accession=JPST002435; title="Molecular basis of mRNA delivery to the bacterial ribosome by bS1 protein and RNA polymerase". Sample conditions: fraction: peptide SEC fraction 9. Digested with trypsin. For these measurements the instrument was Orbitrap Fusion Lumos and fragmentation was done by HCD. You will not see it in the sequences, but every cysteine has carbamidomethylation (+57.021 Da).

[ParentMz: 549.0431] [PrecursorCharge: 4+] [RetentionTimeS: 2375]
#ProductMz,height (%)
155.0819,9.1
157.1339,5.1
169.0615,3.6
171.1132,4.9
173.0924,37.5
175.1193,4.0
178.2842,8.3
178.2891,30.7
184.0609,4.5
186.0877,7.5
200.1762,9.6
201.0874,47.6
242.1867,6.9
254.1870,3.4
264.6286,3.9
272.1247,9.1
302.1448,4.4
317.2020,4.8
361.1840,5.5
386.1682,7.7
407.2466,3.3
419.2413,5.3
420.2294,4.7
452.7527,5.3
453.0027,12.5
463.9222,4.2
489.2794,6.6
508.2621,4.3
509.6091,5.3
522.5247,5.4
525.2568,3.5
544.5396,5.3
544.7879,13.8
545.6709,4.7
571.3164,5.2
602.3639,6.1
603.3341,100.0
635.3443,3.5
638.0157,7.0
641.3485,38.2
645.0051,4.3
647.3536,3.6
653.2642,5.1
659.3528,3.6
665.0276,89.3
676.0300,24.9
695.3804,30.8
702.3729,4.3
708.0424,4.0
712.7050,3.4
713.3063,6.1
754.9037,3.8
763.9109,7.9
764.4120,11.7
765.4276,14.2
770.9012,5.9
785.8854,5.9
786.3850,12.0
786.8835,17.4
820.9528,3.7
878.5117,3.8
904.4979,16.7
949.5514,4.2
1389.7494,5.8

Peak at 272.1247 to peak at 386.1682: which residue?
The observed gap, 114.0435, agrees with the residue mass of asparagine (N), 114.0429.

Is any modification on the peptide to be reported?
No, none to report.

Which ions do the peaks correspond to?
155.0819,int(PG)
173.0924,a2
175.1193,y1
186.0877,int(AN)
201.0874,b2
242.1867,int(LK)
272.1247,b3
361.1840,y3
386.1682,b4
419.2413,int(PALH)
463.9222,y13+++
489.2794,y4
509.6091,y14+++
544.5396,precursor-H2O++++
544.7879,precursor-NH3++++
602.3639,y5
603.3341,y17+++
641.3485,y18+++
665.0276,y19+++
695.3804,y13++
708.0424,y20+++
754.9037,y14-H2O++
763.9109,y14++
764.4120,y14++ 13C
765.4276,y6
786.3850,b8-H2O
878.5117,y7
904.4979,y17++
949.5514,y8
1389.7494,y13

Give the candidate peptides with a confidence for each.
- AEANPALHPGQSAAIYLKGER [near certain, 99%]

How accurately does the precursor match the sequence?
Calculated m/z: 549.0407; error: +4.3 ppm.

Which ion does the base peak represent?
The signal at m/z 603.3341 is annotated y17+++: the last 17 residues (PALHPGQSAAIYLKGER), charge 3+.